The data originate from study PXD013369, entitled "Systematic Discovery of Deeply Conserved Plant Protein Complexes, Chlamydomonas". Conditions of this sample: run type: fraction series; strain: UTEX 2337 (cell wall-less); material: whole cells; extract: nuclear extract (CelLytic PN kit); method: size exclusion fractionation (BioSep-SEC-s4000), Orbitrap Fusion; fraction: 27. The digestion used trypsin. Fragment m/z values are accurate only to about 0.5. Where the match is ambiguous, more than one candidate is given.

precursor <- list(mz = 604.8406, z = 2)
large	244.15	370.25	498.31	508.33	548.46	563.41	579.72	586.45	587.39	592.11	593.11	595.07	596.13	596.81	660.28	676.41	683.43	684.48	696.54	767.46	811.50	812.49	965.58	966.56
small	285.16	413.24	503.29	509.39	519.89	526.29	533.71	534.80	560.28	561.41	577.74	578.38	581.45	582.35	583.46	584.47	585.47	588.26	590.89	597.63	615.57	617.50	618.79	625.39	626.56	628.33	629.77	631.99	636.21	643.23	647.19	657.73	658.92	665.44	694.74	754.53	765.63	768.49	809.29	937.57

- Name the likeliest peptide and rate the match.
  LGGGLGAPGREPK
Estimated confidence: almost certain, 99%

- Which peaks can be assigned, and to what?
  y2 244.15, b4 285.16, a5 370.25, a7 498.31, b7-H2O 508.33, b7-H2O iso1 509.39, y11²⁺ 519.89, b7 526.29, y12²⁺ 548.46, y5 586.45, p-H2O²⁺ 596.13, p-NH3²⁺ 596.81, y6-H2O 665.44, y6 683.43, y6 iso1 684.48, y7 754.53, y8 811.50, y8 iso1 812.49, a11 937.57, b11 965.58, b11 iso1 966.56

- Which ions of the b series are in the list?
  b4, b7 and b11.

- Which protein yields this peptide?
  Uncharacterized protein (CHLRE_16g656250v5, A8J8G5), residues 239 to 251.

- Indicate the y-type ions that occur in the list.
  y2, y5, y6, y7, y8, y11 and y12.

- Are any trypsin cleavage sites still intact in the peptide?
  1, after R10.